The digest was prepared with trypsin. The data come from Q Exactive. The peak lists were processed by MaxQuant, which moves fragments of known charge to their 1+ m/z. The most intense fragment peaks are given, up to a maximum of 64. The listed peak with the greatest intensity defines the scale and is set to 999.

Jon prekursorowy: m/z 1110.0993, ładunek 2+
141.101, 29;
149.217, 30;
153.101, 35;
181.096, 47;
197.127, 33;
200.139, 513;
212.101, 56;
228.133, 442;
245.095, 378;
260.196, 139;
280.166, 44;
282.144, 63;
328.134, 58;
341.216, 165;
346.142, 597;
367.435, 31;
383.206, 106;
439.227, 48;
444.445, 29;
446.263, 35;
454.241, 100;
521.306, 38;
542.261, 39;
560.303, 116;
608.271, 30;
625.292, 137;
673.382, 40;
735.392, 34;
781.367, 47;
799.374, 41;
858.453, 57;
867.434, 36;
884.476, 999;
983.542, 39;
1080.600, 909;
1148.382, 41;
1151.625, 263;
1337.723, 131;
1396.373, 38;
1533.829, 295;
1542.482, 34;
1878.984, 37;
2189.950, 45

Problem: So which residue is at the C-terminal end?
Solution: K (lysine).

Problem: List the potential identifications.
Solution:
  NILPM[Oxidation]TPVWAPVPNLNADLK	firm, 99%

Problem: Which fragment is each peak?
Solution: 260.196 -> y_2, 446.263 -> y_4, 560.303 -> y_5, 673.382 -> y_6, 884.476 -> y_8, 983.542 -> y_9, 1080.600 -> y_10, 1151.625 -> y_11, 1337.723 -> y_12, 1533.829 -> y_14, 1878.984 -> y_17, 228.133 -> b_2, 341.216 -> b_3, 521.306 -> b_5-CH4SO, 200.139 -> a_2, 197.127 -> internal-PV, 212.101 -> internal-PN, 245.095 -> internal-PM[Oxidation], 328.134 -> internal-PM[Oxidation]T-H2O, 346.142 -> internal-PM[Oxidation]T, 383.206 -> internal-PVW, 439.227 -> internal-PNLN, 454.241 -> internal-PVWA, 542.261 -> internal-PM[Oxidation]TPV, 625.292 -> internal-PNLNAD

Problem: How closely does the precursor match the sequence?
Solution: From the calculated m/z, 1110.0983, an error of +0.9 ppm follows.